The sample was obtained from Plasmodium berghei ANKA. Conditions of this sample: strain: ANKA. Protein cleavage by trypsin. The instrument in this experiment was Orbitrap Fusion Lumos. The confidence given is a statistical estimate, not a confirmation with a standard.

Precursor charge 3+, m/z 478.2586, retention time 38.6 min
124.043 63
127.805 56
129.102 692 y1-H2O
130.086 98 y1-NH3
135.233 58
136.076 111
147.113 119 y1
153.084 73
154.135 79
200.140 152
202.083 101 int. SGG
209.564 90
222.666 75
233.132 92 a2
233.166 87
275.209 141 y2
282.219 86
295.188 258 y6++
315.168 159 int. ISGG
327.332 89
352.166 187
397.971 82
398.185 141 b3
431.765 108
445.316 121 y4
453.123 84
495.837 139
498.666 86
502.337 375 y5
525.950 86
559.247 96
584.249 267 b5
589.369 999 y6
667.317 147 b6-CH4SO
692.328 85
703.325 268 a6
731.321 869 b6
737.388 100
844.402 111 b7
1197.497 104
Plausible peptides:
#1 M[Oxidation]LHEGFISGGLKK: high
Mods: oxidation on M1
Formula: C64H105N17O18S
Calculated mass: 1431.7544 Da
Cleavages seen: 8 of 12
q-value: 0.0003
Neutral mass: 1431.754 Da
Order not shown by the fragments: M1-H3, E4-G5, G10-L11